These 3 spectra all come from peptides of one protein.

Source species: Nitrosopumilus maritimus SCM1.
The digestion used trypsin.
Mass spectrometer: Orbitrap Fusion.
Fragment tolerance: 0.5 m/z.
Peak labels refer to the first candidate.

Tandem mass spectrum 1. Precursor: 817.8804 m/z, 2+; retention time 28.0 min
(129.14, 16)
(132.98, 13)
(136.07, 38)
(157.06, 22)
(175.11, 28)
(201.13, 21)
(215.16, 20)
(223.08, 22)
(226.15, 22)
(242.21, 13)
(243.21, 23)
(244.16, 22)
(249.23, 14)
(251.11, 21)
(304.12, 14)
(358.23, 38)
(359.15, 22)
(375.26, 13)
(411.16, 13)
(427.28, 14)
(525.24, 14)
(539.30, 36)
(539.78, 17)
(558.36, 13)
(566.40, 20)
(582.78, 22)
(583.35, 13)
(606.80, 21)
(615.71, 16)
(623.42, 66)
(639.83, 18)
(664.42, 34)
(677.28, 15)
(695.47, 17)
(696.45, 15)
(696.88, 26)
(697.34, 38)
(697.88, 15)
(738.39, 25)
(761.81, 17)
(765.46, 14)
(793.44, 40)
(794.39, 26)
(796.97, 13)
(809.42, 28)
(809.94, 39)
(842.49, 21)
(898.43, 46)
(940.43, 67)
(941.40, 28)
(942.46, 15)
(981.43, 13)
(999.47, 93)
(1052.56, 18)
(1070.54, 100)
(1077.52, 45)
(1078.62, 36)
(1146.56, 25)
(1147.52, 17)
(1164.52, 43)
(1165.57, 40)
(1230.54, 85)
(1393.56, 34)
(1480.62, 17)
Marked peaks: 175.11 = y1 +R, 304.12 = y2 +E, 664.42 = y5 +SC(+57.02)I, 793.44 = y6 +E, 940.43 = y7 +F, 1077.52 = y8 +H, 539.30 = y8++, 1164.52 = y9 +S, 582.78 = y9++, 696.88 = y11++ +DL, 243.21 = b2 +LE, 358.23 = b3 +D, 558.36 = b5 +LS, 695.47 = b6 +H, 842.49 = b7 +F, 157.06 = y1-H2O, 1146.56 = y9-H2O, 226.15 = b2-NH3, 677.28 = b6-H2O, 215.16 = a2, 794.39 = y6 isotope, 941.40 = y7 isotope, 1078.62 = y8 isotope
Possible identities:
1. LEDLSHFESC(+57.02)IER, 99%

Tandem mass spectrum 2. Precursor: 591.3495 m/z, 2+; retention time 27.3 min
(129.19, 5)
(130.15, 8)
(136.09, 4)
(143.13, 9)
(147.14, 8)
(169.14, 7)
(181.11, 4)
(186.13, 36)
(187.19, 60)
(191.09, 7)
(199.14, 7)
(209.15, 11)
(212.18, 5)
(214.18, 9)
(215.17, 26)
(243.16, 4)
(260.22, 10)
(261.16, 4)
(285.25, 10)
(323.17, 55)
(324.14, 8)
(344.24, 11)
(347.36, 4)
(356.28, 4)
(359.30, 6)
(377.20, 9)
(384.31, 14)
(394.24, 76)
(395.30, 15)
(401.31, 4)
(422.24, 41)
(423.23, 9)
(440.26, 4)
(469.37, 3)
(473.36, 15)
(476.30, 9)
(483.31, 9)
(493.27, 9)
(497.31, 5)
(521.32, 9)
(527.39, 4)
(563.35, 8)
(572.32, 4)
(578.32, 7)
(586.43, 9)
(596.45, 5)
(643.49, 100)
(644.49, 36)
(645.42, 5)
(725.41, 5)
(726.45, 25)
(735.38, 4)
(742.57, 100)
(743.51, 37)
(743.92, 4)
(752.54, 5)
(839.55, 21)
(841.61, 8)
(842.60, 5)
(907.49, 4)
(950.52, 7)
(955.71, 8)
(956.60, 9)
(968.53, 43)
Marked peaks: 147.14 = y1 +K, 260.22 = y2 +L, 359.30 = y3 +V, 473.36 = y4 +N, 586.43 = y5 +I, 643.49 = y6 +G, 742.57 = y7 +V, 841.61 = y8 +V, 955.71 = y9 +N, 440.26 = b4, 596.45 = b6 +VG, 129.19 = y1-H2O, 130.15 = y1-NH3, 243.16 = y2-NH3, 725.41 = y7-NH3, 209.15 = b2-H2O, 323.17 = b3-H2O, 422.24 = b4-H2O, 521.32 = b5-H2O, 578.32 = b6-H2O, 199.14 = a2, 644.49 = y6 isotope, 743.51 = y7 isotope, 842.60 = y8 isotope
Possible identities:
1. EPNVVGINVLK, 99%

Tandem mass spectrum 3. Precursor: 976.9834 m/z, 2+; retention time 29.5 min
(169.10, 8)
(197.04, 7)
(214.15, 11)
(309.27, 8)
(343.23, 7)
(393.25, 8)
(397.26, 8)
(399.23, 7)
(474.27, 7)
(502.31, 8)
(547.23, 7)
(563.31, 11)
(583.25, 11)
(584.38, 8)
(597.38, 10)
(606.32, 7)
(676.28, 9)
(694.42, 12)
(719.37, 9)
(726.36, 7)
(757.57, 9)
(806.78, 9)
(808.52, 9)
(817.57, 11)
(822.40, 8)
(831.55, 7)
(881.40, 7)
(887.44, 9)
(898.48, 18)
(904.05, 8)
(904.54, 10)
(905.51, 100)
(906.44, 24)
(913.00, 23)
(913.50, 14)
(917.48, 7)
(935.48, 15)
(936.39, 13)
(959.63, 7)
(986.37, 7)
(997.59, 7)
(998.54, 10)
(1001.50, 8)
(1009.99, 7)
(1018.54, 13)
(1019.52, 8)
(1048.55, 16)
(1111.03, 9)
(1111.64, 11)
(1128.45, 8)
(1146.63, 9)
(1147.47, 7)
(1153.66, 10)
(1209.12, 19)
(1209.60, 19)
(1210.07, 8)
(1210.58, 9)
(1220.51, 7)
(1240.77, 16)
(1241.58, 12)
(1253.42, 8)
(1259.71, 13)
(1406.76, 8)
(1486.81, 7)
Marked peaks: 399.23 = y3 +DHK, 597.38 = y5 +PT, 808.52 = y7 +PN, 905.51 = y8 +P, 1018.54 = y9 +L, 1146.63 = y10 +Q, 1259.71 = y11 +L, 1406.76 = y12 +F, 547.23 = b5, 694.42 = b6 +F, 935.48 = b8 +LQ, 1048.55 = b9 +L, 904.05 = b16++, 887.44 = y8-H2O, 1001.50 = y9-NH3, 676.28 = b6-H2O, 917.48 = b8-H2O, 906.44 = y8 isotope, 1019.52 = y9 isotope, 1147.47 = y10 isotope
Possible identities:
1. ISGC(+57.02)EFLQLPPNPTDHK, 99%

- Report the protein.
  DNA protection during starvation protein (Nmar_1121, A9A4N9).

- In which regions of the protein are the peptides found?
  EPNVVGINVLK (6-16), LEDLSHFESCIER (67-79), ISGCEFLQLPPNPTDHK (97-113).

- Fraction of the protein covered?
  Coverage 21% (41/195 residues).